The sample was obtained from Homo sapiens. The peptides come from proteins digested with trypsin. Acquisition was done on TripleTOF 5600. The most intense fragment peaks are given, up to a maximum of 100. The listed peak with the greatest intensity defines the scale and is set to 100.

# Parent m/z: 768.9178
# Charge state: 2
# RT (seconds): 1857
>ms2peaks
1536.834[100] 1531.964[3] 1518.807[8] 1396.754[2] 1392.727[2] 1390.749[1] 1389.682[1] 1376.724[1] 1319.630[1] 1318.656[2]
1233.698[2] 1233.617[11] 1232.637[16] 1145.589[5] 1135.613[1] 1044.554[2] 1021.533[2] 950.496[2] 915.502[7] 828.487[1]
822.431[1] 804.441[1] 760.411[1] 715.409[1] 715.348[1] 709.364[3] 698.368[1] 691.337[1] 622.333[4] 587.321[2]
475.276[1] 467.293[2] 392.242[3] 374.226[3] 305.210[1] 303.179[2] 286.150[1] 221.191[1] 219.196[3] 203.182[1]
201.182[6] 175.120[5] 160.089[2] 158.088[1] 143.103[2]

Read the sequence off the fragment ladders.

In neutral form, the 2+ precursor at m/z 768.9178 has a mass of 1535.821 Da.

The y series is read from the C-terminus and starts from water plus a proton (19.018):
y1 175.120: +156.102 = R
y2 303.179: +128.059 = Q
y? 587.321: +284.142 = possibly F + H, or Q + R (order not shown)
y? 915.502: +328.181 = a gap (residues unknown)
y? 1044.554: +129.052 = E
y? 1145.589: +101.035 = T
The whole peptide (MH+) lies 391.24 above the last y ion, matching S with the terminal +304.21

Here is the b series, read from the N-terminus and starting from a proton (1.007):
b1 392.242: +391.235 = S with the terminal +304.21
b3 622.333: +230.091 = possibly E + T, or M + V (order not shown)
b4 709.364: +87.031 = S
b6 950.496: +241.132 = possibly L/I + Q (order not shown)
b7 1021.533: +71.037 = A

The complement of y 303.179 lies 213.12 from b 1021.533: possibly G + R, or N + V (order not shown)

Sequence with mass gaps: (itraq8)-STES[241.132]A[213.12]QR.

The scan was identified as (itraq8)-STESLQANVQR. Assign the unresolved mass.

LQ accounts for the 241.132 gap (calc. 241.143).
NV accounts for the 213.12 gap (calc. 213.111).
The whole peptide comes to 1535.821 Da, against 1535.821 measured.

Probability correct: 0.99
Peak assignments: 915.50 -> y8, 175.12 -> y1, 1145.59 -> y10, 622.33 -> b3, 709.36 -> b4, 392.24 -> b1, 950.50 -> b6, 1044.55 -> y9, 303.18 -> y2, 587.32 -> y5, 1021.53 -> b7, 286.15 -> y2-NH3, 760.41 -> precursor-NH3++, 305.21 -> tag ion, 475.28 -> b2-H2O, 698.37 -> y6-NH3, 804.44 -> b5-H2O